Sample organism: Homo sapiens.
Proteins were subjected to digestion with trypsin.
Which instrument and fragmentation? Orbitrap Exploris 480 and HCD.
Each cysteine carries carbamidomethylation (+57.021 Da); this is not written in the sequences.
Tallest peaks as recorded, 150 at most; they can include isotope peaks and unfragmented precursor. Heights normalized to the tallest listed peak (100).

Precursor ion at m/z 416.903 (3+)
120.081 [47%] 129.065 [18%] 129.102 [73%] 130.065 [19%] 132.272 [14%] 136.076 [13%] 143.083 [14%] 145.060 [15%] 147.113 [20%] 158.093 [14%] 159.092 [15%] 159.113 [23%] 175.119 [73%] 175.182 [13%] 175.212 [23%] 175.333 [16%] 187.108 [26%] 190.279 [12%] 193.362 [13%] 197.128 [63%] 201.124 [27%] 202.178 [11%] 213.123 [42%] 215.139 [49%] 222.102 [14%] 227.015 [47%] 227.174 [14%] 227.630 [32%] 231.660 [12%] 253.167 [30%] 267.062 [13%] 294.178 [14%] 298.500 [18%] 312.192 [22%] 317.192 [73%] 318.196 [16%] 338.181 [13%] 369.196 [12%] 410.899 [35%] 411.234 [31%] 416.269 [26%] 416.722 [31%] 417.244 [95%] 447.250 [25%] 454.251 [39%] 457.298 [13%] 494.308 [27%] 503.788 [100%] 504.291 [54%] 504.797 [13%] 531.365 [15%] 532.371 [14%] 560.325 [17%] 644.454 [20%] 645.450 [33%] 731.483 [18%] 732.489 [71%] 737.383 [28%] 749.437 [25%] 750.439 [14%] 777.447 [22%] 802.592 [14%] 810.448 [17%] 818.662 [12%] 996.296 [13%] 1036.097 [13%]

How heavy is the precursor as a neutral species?
1247.687 Da, the result of (m/z minus 1.00728) times 3.

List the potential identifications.
EILRPWHAAR
Probability correct: 0.99
Also possible: none found

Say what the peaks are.
  158.093 y1-NH3
  159.092 imm. W
  175.119 y1
  215.139 a2
  227.630 y4^2
  298.500 y7^3
  317.192 y3
  318.196 y3 isotope
  369.196 y6^2
  410.899 precursor-H2O^3
  411.234 precursor-H2O^3 isotope
  447.250 y7^2
  454.251 y4
  494.308 b4-H2O
  503.788 y8^2
  504.291 y8^2 isotope
  504.797 y8^2 2nd isotope
  560.325 y9^2
  737.383 y6
  777.447 b6-H2O